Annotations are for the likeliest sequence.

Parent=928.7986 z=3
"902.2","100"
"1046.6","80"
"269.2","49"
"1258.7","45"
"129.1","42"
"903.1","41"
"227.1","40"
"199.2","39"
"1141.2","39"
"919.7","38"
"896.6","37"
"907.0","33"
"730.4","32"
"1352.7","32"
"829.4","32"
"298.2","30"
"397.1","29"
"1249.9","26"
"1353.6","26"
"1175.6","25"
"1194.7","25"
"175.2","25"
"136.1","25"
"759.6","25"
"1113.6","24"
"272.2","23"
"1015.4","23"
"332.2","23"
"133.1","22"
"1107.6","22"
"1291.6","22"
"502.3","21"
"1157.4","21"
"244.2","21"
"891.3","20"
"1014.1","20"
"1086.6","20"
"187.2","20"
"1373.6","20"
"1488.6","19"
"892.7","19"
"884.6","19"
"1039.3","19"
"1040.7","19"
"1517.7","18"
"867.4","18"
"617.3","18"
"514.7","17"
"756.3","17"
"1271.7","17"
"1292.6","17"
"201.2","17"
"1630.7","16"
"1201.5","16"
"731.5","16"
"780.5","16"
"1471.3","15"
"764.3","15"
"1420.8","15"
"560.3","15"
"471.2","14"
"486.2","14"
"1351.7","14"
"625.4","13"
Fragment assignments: 175.2 y1 | 199.2 b3^2 | 269.2 b2 | 272.2 y2 | 397.1 b3 | 486.2 y4 | 617.3 y5 | 730.4 y6 | 731.5 y6 isotope | 759.6 y13^2 | 867.4 y15^2 | 1141.2 b20-H2O^2 | 1194.7 y21^2 | 1258.7 y22^2 | 1291.6 y11 | 1292.6 y11 isotope | 1420.8 y12 | 1517.7 y13
Sequence: MHQGQLEIDKSPEGQFTQLMTLPR
Posterior probability: 99%
PTMs: none
Elemental formula: C120H194N34O38S2
Precursor error: +0.2 ppm
Source protein: Phosphatidate cytidylyltransferase, mitochondrial (Tamm41, Q3TUH1)
Protein positions: 230-253
Organism: Mus musculus
Observed mass: 2783.374 Da

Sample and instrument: The protease here was trypsin. Measured on Orbitrap Fusion (HCD). Fragments were measured at unit resolution, so match them within 0.5 m/z.